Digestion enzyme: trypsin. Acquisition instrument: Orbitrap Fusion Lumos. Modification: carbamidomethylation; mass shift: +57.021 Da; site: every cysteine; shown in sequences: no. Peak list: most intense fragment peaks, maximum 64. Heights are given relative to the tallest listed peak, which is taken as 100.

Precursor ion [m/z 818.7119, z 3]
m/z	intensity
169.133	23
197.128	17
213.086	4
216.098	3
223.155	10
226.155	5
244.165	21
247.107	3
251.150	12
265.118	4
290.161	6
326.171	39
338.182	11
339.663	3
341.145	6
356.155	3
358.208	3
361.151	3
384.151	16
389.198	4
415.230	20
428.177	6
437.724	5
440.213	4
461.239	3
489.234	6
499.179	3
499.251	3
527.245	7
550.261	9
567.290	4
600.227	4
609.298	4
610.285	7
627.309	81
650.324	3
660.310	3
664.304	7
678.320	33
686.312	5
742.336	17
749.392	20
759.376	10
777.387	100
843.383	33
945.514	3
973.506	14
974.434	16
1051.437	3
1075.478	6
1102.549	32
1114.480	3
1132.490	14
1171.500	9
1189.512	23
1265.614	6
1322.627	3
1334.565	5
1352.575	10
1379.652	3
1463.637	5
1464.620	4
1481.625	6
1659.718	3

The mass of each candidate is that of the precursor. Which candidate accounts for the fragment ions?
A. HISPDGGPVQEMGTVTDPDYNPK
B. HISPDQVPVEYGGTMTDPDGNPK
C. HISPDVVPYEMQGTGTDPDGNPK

Chosen: B (HISPDQVPVEYGGTMTDPDGNPK). The number of matched b and y ions is 6 for A, 24 for B and 9 for C.

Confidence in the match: 99%
Interpreted peaks:
244.165  y2
358.208  y3
415.230  y4
627.309  y6
742.336  y7
843.383  y8
1075.478  y10
1132.490  y11
1189.512  y12
1352.575  y13
1481.625  y14
251.150  b2
338.182  b3
550.261  b5
678.320  b6
339.663  b6 2+
777.387  b7
389.198  b7 2+
437.724  b8 2+
973.506  b9
1102.549  b10
1265.614  b11
1322.627  b12
1379.652  b13
226.155  y2-H2O
609.298  y6-H2O
610.285  y6-NH3
1114.480  y11-H2O
1171.500  y12-H2O
1334.565  y13-H2O
1659.718  y16-H2O
660.310  b6-H2O
759.376  b7-H2O
223.155  a2
650.324  a6
749.392  a7
945.514  a9
169.133  int VP-CO
197.128  int VP
213.086  int PD
216.098  int GGT
326.171  int PVE
341.145  int PDQ
384.151  int PDGN
428.177  int SPDQ
440.213  int PDQV
489.234  int PVEY